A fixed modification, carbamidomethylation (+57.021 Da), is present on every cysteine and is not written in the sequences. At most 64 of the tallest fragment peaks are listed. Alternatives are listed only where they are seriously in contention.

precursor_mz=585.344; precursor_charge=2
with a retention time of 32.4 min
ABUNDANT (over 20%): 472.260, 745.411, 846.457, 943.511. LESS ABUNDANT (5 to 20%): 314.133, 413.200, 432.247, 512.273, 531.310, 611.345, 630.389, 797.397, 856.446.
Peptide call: LLPTDVVVADK [near certain]
Mods: none
Calculated mass: 1168.6703 Da
Cleavages seen: 6 of 10
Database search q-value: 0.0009
Organism: Arabidopsis thaliana
Cleavage: one end was not made by the enzyme
Stretches of unproven order: V8-K11
Peak assignments: 314.13 (PTD internal), 432.25 (y4), 472.26 (y9(2+)), 512.27 (PTDVV internal), 531.31 (y5), 611.35 (PTDVVV internal), 630.39 (y6), 745.41 (y7), 846.46 (y8), 943.51 (y9)

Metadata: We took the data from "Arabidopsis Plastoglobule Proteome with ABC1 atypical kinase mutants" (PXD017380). Organism(s): Arabidopsis thaliana. The sample: strain: Col-0; time: 2.5 weeks growth; medium: soil, 16 hour photoperiod. Digestion protease: trypsin. Which instrument? Q Exactive.